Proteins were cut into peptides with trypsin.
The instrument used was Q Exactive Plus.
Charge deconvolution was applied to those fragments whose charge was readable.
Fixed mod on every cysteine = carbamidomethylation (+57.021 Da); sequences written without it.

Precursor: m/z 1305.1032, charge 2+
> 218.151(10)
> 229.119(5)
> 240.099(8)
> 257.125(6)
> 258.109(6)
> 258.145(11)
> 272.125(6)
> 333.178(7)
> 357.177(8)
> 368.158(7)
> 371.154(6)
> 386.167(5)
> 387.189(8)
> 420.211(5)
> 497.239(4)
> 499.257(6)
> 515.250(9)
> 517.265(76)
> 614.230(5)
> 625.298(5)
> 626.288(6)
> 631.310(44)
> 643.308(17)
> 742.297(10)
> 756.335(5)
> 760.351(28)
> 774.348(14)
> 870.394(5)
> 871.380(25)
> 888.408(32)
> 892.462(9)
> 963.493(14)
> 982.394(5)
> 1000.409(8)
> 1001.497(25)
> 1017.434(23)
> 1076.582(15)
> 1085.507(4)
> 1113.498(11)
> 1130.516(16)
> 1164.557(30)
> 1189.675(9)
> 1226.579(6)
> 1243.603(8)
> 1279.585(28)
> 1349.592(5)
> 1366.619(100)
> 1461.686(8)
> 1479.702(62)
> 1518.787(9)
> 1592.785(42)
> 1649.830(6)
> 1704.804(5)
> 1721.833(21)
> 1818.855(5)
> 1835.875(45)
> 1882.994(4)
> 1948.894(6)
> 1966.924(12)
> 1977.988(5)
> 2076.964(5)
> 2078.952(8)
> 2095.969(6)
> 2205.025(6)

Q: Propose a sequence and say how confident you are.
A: SAVEQQMNELLSDYLQENPSDAK
Match probability: 99%

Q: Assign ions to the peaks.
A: 218.151 y2, 229.119 internal VE, 240.099 internal EQ-H2O, 257.125 internal QQ, 258.109 internal EQ, 258.145 b3, 333.178 y3, 357.177 internal VEQ, 368.158 internal EQQ-H2O, 386.167 internal EQQ, 387.189 b4, 420.211 y4, 497.239 b5-H2O, 499.257 y5-H2O, 515.250 b5, 517.265 y5, 625.298 b6-H2O, 631.310 y6, 643.308 b6, 756.335 b7-H2O, 760.351 y7, 774.348 b7, 871.380 y8-NH3, 888.408 y8, 1000.409 b9-NH3, 1001.497 y9, 1017.434 b9, 1113.498 b10-NH3, 1130.516 b10, 1164.557 y10, 1226.579 b11-NH3, 1243.603 b11, 1279.585 y11, 1349.592 y12-NH3, 1366.619 y12, 1461.686 y13-H2O, 1479.702 y13, 1592.785 y14, 1818.855 y16-NH3, 1835.875 y16, 1948.894 y17-H2O, 1966.924 y17, 2076.964 y18-H2O, 2205.025 y19-H2O

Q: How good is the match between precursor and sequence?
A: The theoretical value, m/z 1305.1054, yields a relative error of -1.7 ppm.

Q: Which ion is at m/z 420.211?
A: Ion: y4. m/z: 420.211. Corresponds to the last 4 residues (SDAK), charge 1+.

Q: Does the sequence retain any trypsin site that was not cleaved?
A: The peptide contains none.